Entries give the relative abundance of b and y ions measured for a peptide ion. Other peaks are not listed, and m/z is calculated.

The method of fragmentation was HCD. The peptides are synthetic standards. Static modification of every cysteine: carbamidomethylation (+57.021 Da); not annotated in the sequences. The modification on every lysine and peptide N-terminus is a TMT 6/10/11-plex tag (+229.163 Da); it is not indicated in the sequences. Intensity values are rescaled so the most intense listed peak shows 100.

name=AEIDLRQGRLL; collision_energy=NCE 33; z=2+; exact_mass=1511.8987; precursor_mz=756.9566
n	mz	Height	annotation
1	428.2798	25	y(7)(2+)
2	430.2499	12	b(2)
3	634.8672	25	b(9)(2+)
4	658.3609	100	b(4)
5	691.4093	12	b(10)(2+)
6	855.5523	62	y(7)

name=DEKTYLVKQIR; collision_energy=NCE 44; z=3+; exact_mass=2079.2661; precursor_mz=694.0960
n	mz	Height	annotation
1	175.1190	100	y(1)
2	288.2030	13	y(2)
3	345.1971	76	b(1)
4	387.2634	4	y(4)(2+)
5	416.2616	7	y(3)
6	466.7763	5	b(4)(2+)
7	474.2397	19	b(2)
8	548.3080	16	b(5)(2+)
9	604.8500	6	b(6)(2+)
10	654.3842	4	b(7)(2+)
11	773.5195	3	y(4)
12	831.4976	6	b(3)
13	872.5879	4	y(5)
14	932.5453	5	b(4)
15	953.5845	4	b(10)(2+)
16	985.6720	4	y(6)
17	1095.6086	4	b(5)
18	1148.7354	4	y(7)
19	1208.6927	3	b(6)

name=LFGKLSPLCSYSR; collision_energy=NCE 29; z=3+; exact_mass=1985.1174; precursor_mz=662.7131
n	mz	Height	annotation
1	175.1190	52	y(1)
2	262.1510	4	y(2)
3	343.2543	62	b(1)
4	452.8047	34	b(4)(2+)
5	490.3227	27	b(2)
6	509.3467	40	b(5)(2+)
7	552.8627	100	b(6)(2+)
8	657.9311	41	b(8)(2+)
9	672.2770	10	y(5)
10	720.3975	9	y(10)(2+)
11	737.9465	34	b(9)(2+)
12	748.9083	35	y(11)(2+)
13	781.4625	46	b(10)(2+)
14	822.4425	80	y(12)(2+)
15	862.9941	20	b(11)(2+)
16	882.4138	54	y(7)
17	906.5101	43	b(12)(2+)
18	969.4459	35	y(8)
19	1082.5299	17	y(9)

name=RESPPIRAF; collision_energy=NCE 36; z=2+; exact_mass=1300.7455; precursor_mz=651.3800
n	mz	Height	annotation
1	166.0863	18	y(1)
2	237.1234	12	y(2)
3	386.2713	41	b(1)
4	393.2245	10	y(3)
5	398.7294	54	b(5)(2+)
6	455.2714	19	b(6)(2+)
7	515.3139	27	b(2)
8	533.3220	100	b(7)(2+)
9	568.8405	26	b(8)(2+)
10	602.3459	28	b(3)
11	603.3613	11	y(5)
12	700.4141	72	y(6)
13	787.4461	73	y(7)
14	796.4515	4	b(5)
15	909.5355	28	b(6)
16	916.4887	67	y(8)

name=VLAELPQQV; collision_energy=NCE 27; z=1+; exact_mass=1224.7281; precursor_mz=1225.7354
n	mz	Height	annotation
1	329.2386	5	b(1)
2	442.3227	8	b(2)
3	471.2562	18	y(4)
4	513.3598	12	b(3)
5	584.3402	5	y(5)
6	642.4024	40	b(4)
7	755.4865	100	b(5)
8	852.5392	3	b(6)
9	897.5040	2	y(8)
10	980.5978	8	b(7)
11	1108.6564	12	b(8)

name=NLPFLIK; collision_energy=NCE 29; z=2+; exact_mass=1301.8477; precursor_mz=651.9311
n	mz	Height	annotation
1	344.2131	28	b(1)
2	376.2757	25	y(1)
3	457.2972	82	b(2)
4	480.3282	2	y(6)(2+)
5	489.3598	12	y(2)
6	554.3500	2	b(3)
7	602.4438	9	y(3)
8	701.4184	6	b(4)
9	749.5123	4	y(4)
10	814.5024	10	b(5)
11	846.5651	100	y(5)
12	927.5865	11	b(6)
13	959.6491	15	y(6)

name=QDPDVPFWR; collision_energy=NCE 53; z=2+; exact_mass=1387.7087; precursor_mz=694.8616
n	mz	Height	annotation
1	175.1190	85	y(1)
2	358.2288	50	b(1)
3	361.1983	16	y(2)
4	410.2110	2	y(6)(2+)
5	473.2557	100	b(2)
6	508.2667	4	y(3)
7	570.3085	3	b(3)
8	605.3195	11	y(4)
9	685.3354	58	b(4)
10	704.3879	19	y(5)
11	784.4039	3	b(5)
12	916.4676	2	y(7)

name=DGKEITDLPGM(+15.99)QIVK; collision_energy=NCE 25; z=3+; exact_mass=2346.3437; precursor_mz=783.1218
n	mz	Height	annotation
1	345.1971	5	b(1)
2	376.2757	14	y(1)
3	432.2647	2	y(5)(2+)
4	444.7632	5	b(4)(2+)
5	475.3441	18	y(2)
6	501.3052	3	b(5)(2+)
7	509.3018	58	y(7)(2+)
8	551.8290	6	b(6)(2+)
9	565.8439	7	y(8)(2+)
10	588.4282	10	y(3)
11	609.3425	100	b(7)(2+)
12	665.8846	80	b(8)(2+)
13	714.4109	11	b(9)(2+)
14	716.4868	8	y(4)
15	742.9217	7	b(10)(2+)
16	816.4394	13	b(11)(2+)
17	880.4687	22	b(12)(2+)
18	920.5436	6	y(6)
19	937.0107	24	b(13)(2+)
20	986.5449	13	b(14)(2+)
21	1001.6031	2	b(5)
22	1002.0842	10	y(14)(2+)
23	1017.5964	31	y(7)
24	1130.6805	25	y(8)
25	1217.6777	12	b(7)
26	1245.7074	2	y(9)
27	1330.7618	27	b(8)
28	1346.7551	3	y(10)
29	1484.8361	2	b(10)

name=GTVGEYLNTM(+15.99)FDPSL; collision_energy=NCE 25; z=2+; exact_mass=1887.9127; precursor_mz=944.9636
n	mz	Height	annotation
1	219.1339	9	y(2)
2	316.1867	100	y(3)
3	388.2393	1	b(2)
4	431.2137	18	y(4)
5	487.3078	6	b(3)
6	544.3292	1	b(4)
7	578.2820	3	y(5)
8	673.3718	14	b(5)
9	725.3174	2	y(6)
10	826.3651	2	y(7)
11	836.4351	19	b(6)
12	949.5192	33	b(7)
13	1063.5621	20	b(8)
14	1164.6099	11	b(9)
15	1311.6453	11	b(10)
16	1458.7136	11	b(11)
17	1573.7406	35	b(12)

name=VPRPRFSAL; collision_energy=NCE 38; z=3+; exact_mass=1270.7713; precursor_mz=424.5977
n	mz	Height	annotation
1	132.1019	67	y(1)
2	203.1390	15	y(2)
3	291.6999	45	b(3)(2+)
4	329.2386	100	b(1)
5	340.2263	2	b(4)(2+)
6	418.2768	7	b(5)(2+)
7	423.7509	1	y(7)(2+)
8	472.2773	36	y(8)(2+)
9	491.8110	5	b(6)(2+)
10	535.3270	9	b(7)(2+)
11	570.8456	3	b(8)(2+)
12	582.3925	2	b(3)
13	593.3406	2	y(5)
14	679.4453	1	b(4)
15	690.3933	37	y(6)
16	943.5472	3	y(8)

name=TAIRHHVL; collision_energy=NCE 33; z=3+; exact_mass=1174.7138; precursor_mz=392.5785
n	mz	Height	annotation
1	132.1019	4	y(1)
2	231.1703	6	y(2)
3	331.2179	2	b(1)
4	336.2237	19	b(4)(2+)
5	368.2292	2	y(3)
6	402.2550	6	b(2)
7	404.7532	51	b(5)(2+)
8	473.2826	100	b(6)(2+)
9	515.3391	4	b(3)
10	522.8168	3	b(7)(2+)
11	671.4402	8	b(4)
12	808.4991	4	b(5)

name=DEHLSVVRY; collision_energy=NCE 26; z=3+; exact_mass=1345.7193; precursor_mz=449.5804
n	mz	Height	annotation
1	182.0812	3	y(1)
2	306.1530	49	b(3)(2+)
3	345.1971	16	b(1)
4	362.6950	11	b(4)(2+)
5	368.7213	2	y(6)(2+)
6	406.2110	9	b(5)(2+)
7	437.2507	12	y(3)
8	474.2397	36	b(2)
9	501.7720	5	y(8)(2+)
10	536.3191	19	y(4)
11	611.2986	60	b(3)
12	623.3511	100	y(5)
13	736.4352	33	y(6)